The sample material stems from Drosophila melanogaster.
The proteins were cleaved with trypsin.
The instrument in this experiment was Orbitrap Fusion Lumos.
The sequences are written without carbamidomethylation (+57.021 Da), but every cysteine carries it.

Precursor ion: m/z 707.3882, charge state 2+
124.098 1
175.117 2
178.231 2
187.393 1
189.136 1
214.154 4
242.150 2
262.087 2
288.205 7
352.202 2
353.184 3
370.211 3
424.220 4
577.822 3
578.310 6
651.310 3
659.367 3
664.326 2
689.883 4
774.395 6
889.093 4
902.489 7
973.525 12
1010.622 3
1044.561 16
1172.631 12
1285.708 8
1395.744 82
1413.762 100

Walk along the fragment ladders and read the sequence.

Precursor m/z 707.3882 at 2+ works out to 1412.762 Da neutral mass.

y ions read from the C-terminal end; the starting point is water plus a proton (19.018):
y1 175.117: +156.099 = R
y2 288.205: +113.088 = L/I
y? 659.367: +371.162 = a gap that this step does not resolve
y? 774.395: +115.028 = D
y? 902.489: +128.094 = K
y? 973.525: +71.036 = A
y? 1044.561: +71.036 = A
y? 1172.631: +128.070 = Q
y? 1285.708: +113.077 = L/I
Last y ion to whole peptide (MH+): 128.06 = Q

b ladder from the N-terminus, baseline proton = 1.007:
b2 242.150: +241.143 = a gap, perhaps L/I + Q
b3 370.211: +128.061 = Q

These steps get as far as QLQAAKD[gap 371.162]LR, leaving the gaps open. L = Leu or Ile.

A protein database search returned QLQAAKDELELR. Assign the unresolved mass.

371.162 Da is ELE, whose residues add up to 371.169.
The whole peptide comes to 1412.762 Da, against 1412.762 measured.

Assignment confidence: very strong
Interpreted peaks: y1 at 175.117 | a2 at 214.154 | b2 at 242.150 | y2 at 288.205 | b3-H2O at 352.202 | b3-NH3 at 353.184 | b3 at 370.211 | b4-NH3 at 424.220 | y10-H2O^2+ at 577.822 | y10-NH3^2+ at 578.310 | y5 at 659.367 | y6 at 774.395 | y7 at 902.489 | y8 at 973.525 | y9 at 1044.561 | y10 at 1172.631 | y11 at 1285.708 | prec at 1413.762